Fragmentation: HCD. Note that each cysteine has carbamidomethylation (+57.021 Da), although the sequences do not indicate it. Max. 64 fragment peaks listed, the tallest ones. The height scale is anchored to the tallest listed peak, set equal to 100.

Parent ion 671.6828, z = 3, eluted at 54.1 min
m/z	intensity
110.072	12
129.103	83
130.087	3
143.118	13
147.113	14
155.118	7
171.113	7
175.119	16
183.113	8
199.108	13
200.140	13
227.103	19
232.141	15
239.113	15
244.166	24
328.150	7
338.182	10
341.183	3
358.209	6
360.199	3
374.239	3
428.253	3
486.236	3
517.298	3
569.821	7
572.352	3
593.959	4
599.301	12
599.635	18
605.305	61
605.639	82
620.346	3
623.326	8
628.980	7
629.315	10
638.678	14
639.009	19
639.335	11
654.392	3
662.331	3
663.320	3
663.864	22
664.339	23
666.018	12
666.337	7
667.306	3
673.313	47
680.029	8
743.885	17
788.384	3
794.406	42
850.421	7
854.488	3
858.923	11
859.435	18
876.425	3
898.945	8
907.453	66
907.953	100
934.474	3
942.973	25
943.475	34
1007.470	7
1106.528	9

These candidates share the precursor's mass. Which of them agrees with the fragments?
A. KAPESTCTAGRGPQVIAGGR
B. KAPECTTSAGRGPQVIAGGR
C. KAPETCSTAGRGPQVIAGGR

C fits best. b and y ion matches: 12 for A, 12 for B and 14 for C.

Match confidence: 99%
Peak labels: y1 (175.119), y2 (232.141), y4 (360.199), y6 (572.352), y9 (854.488), y12(2+) (569.821), y13(2+) (620.346), y14(2+) (663.864), y15(2+) (743.885), y16(2+) (794.406), y17(2+) (858.923), y18(2+) (907.453), y18(3+) (605.305), y19(2+) (942.973), y19(3+) (628.980), b2 (200.140), y17-17(2+) (850.421), y18-17(2+) (898.945), b2-17 (183.113), internal PET (328.150), y18(3+) 13C (605.639), y19(3+) 13C (629.315), y18(2+) 13C (907.953), y19(2+) 13C (943.475)